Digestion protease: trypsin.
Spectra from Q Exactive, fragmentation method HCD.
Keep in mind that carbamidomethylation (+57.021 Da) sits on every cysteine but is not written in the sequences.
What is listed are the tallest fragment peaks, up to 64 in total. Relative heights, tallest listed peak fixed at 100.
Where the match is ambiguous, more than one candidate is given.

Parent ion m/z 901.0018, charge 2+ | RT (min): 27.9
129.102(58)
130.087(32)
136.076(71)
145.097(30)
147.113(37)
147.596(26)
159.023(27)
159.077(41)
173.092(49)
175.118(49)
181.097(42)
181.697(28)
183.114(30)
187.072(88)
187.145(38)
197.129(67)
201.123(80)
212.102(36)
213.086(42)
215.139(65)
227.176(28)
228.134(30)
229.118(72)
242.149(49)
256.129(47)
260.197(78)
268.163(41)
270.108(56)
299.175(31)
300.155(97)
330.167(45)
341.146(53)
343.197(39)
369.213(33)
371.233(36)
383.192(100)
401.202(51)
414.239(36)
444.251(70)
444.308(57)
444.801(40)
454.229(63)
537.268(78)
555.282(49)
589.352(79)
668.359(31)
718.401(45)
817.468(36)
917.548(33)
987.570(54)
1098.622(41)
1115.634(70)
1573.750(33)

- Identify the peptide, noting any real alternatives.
  DAITATIQAVVESLELK 99%

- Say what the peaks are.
  * 129.10 = y1-H2O
* 130.09 = y1-NH3
* 147.11 = y1
* 159.08 = a2
* 187.07 = b2
* 260.20 = y2
* 300.16 = b3
* 330.17 = ESL internal
* 343.20 = TIQ internal
* 371.23 = y3-H2O
* 383.19 = b4-H2O
* 401.20 = b4
* 454.23 = b5-H2O
* 555.28 = b6-H2O
* 589.35 = y5
* 668.36 = b7-H2O
* 718.40 = y6
* 817.47 = y7
* 987.57 = y9
* 1115.63 = y10

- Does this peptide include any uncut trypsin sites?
  No site was missed.

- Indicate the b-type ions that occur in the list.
  b2, b3 and b4.